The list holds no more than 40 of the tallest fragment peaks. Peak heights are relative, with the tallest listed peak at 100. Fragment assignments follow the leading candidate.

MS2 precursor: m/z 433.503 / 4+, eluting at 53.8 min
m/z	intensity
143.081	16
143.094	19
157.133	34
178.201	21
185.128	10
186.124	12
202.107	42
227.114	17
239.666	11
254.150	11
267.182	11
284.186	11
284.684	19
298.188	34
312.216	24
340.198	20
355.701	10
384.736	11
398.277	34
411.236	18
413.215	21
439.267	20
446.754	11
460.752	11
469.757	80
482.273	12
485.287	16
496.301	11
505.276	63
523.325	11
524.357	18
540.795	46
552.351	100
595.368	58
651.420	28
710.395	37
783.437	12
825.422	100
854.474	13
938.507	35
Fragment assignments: y2 +HA at 227.114; y3 +I at 340.198; y4 +R at 496.301; y5 +V at 595.368; y5++ at 298.188; y6 +D at 710.395; y6++ at 355.701; y7 +D at 825.422; y7++ at 413.215; y8 +L at 938.507; y8++ at 469.757; y9++ +A at 505.276; y10++ +A at 540.795; b2 +GK at 186.124; b4 +VL at 398.277; b6 +PG at 552.351; b7 +V at 651.420; y8-H2O++ at 460.752; b3-H2O at 267.182; a6 at 524.357; int. AA at 143.081; int. AL-CO at 157.133; int. AL at 185.128; int. PGV at 254.150
Best hit: GKVLPGVAALDDVRIHA
Est. probability: 0.99
Modifications: none | Bonds covered: 12 of 16 | Measured neutral mass: 1729.983 Da | Stretches of unproven order: G1-K2, V3-L4, P5-G6, H16-A17

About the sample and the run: Sample origin: Physcomitrium patens. Enzyme field: none; sample not digested. Setup: Q Exactive HF, HCD.